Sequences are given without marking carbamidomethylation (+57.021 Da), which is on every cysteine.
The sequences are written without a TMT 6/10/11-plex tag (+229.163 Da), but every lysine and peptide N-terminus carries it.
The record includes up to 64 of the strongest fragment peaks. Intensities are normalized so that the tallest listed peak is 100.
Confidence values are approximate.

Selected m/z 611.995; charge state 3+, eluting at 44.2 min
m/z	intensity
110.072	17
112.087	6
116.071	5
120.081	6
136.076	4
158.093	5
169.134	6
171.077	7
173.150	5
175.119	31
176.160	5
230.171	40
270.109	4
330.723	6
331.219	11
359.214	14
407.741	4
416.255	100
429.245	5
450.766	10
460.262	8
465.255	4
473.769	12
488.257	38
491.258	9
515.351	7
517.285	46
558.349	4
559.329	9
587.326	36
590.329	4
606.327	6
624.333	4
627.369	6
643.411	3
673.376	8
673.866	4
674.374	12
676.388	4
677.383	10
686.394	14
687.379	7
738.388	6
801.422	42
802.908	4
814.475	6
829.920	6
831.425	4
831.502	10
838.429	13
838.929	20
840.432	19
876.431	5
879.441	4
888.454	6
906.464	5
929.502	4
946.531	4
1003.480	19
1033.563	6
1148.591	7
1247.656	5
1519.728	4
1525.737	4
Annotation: 416.255: y5 2+, 517.285: y7 2+, 801.422: b5, 230.171: cleaved tag, 488.257: b2, 587.326: b3, 175.119: y1, 1003.480: b7, 686.394: b4, 359.214: b1, 473.769: y6 2+, 331.219: a1, 831.502: y5, 559.329: a3, 460.262: a2, 515.351: y2-NH3, 1148.591: y8, 738.388: y11 2+, 112.087: imm R-NH3, 1033.563: y7, 814.475: y5-NH3, 888.454: b6, 606.327: precursor-NH3 3+, 330.723: y3 2+, 1247.656: y9, 158.093: y1-NH3, 673.866: y10 2+, 407.741: y5-NH3 2+, 624.333: y9 2+, 465.255: y6-NH3 2+, 946.531: y6, 929.502: y6-NH3, 643.411: y3-NH3
Candidate peptides:
  EEVVDSN(+0.98)GNQKR (firm, 99%)
Mods: deamidation on N7; Calculated monoisotopic mass: 1832.9634 Da; Bond coverage: 9 of 11; Protein: RE73736p (spoon, Q7KVW1); Protein positions: 264-275; Protein's organism: Drosophila melanogaster; Order taken from the database: G8-N9, Q10-K11

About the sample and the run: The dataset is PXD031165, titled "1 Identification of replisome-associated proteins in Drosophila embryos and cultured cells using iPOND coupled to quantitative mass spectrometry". Organism: Drosophila melanogaster. Recorded for this sample: extract: iPOND streptavidin pull-down of EdU-labelled nascent chromatin; multiplexed conditions: EdU pulse and thymidine chase replicates. Digestion of the proteins employed trypsin. The fragmentation method was HCD.